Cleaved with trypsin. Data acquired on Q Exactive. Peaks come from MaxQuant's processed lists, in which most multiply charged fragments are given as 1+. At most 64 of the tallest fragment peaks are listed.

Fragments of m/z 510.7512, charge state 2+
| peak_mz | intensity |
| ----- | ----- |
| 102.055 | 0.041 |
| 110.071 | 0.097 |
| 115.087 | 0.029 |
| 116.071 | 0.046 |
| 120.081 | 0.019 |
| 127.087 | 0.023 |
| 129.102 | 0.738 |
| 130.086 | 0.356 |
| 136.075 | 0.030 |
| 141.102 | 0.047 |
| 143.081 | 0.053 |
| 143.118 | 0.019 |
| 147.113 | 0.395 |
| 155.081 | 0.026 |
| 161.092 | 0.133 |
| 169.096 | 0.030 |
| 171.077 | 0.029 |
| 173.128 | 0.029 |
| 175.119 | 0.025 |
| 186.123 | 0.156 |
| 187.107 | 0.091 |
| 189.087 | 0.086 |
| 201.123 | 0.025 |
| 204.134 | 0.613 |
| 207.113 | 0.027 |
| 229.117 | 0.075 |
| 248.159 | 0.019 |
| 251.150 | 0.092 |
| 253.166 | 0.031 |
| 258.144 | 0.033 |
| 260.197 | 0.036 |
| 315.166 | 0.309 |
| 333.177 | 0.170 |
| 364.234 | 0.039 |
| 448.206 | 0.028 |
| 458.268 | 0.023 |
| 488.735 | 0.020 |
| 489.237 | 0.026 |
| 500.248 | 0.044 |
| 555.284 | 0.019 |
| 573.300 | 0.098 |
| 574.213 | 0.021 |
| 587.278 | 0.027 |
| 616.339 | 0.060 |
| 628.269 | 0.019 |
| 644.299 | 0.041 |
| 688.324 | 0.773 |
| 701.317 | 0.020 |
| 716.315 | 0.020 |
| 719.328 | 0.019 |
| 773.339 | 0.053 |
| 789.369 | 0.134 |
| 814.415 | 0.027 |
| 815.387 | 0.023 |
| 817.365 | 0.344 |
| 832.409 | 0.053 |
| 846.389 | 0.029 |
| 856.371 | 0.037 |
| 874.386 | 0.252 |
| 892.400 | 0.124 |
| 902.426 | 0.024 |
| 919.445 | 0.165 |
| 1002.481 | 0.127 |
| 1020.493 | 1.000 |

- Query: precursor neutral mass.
  (m/z − 1.00728) × 2 = 1019.488 Da.

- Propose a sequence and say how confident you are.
  TSLRDDEGK (99%)

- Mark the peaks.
  * 147.113 = y1 +K
* 204.134 = y2 +G
* 333.177 = y3 +E
* 448.206 = y4 +D
* 719.328 = y6 +RD
* 832.409 = y7 +L
* 919.445 = y8 +S
* 189.087 = b2 +TS
* 458.268 = b4 +LR
* 573.300 = b5 +D
* 688.324 = b6 +D
* 817.365 = b7 +E
* 874.386 = b8 +G
* 129.102 = y1-H2O
* 130.086 = y1-NH3
* 186.123 = y2-H2O
* 187.107 = y2-NH3
* 315.166 = y3-H2O
* 701.317 = y6-H2O
* 815.387 = y7-NH3
* 902.426 = y8-NH3
* 171.077 = b2-H2O
* 555.284 = b5-H2O
* 856.371 = b8-H2O
* 161.092 = a2
* 789.369 = a7
* 846.389 = a8
* 1020.493 = precursor
* 173.128 = internal SL-CO
* 201.123 = internal SL
* 500.248 = internal LRDD
* 102.055 = imm(E)

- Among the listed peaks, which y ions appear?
  y1, y2, y3, y4, y6, y7 and y8.

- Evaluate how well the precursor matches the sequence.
  With a calculated m/z of 510.7515, the error comes to -0.5 ppm.

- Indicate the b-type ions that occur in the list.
  b2, b4, b5, b6, b7 and b8.